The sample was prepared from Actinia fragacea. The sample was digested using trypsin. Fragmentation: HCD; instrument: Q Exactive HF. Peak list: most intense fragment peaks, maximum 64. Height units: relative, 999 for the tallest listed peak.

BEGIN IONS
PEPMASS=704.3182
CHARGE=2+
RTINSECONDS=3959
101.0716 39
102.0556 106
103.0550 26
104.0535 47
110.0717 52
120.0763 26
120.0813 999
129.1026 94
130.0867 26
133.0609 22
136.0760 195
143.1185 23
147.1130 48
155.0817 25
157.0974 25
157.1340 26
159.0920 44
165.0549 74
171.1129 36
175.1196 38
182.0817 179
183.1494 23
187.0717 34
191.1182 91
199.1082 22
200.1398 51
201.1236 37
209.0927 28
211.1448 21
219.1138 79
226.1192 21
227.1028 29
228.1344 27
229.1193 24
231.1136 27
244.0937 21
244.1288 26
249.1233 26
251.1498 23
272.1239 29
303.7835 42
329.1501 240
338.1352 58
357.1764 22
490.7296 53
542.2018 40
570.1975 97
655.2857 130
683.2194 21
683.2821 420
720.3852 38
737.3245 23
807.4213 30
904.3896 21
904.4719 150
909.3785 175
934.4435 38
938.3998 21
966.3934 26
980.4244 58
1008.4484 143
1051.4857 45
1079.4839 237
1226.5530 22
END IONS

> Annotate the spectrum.
182.0817 (y1) | 329.1501 (y2) | 187.0717 (b2) | 570.1975 (b5) | 683.2821 (b6) | 909.3785 (b8) | 1008.4484 (b9) | 1079.4839 (b10) | 1226.5530 (b11) | 542.2018 (a5) | 655.2857 (a6) | 1051.4857 (a10) | 143.1185 (internal-VA-CO) | 171.1129 (internal-VA) | 183.1494 (internal-LP-CO) | 191.1182 (internal-AF-CO) | 199.1082 (internal-PE-CO) | 201.1236 (internal-EV-CO) | 209.0927 (internal-PE-H2O) | 211.1448 (internal-LP) | 219.1138 (internal-AF) | 227.1028 (internal-PE) | 229.1193 (internal-EV) | 251.1498 (internal-HL) | 102.0556 (imm E) | 104.0535 (imm M) | 110.0717 (imm H) | 120.0813 (imm F) | 136.0760 (imm Y)

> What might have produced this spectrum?
GEMDHLPEVAFY, 0.99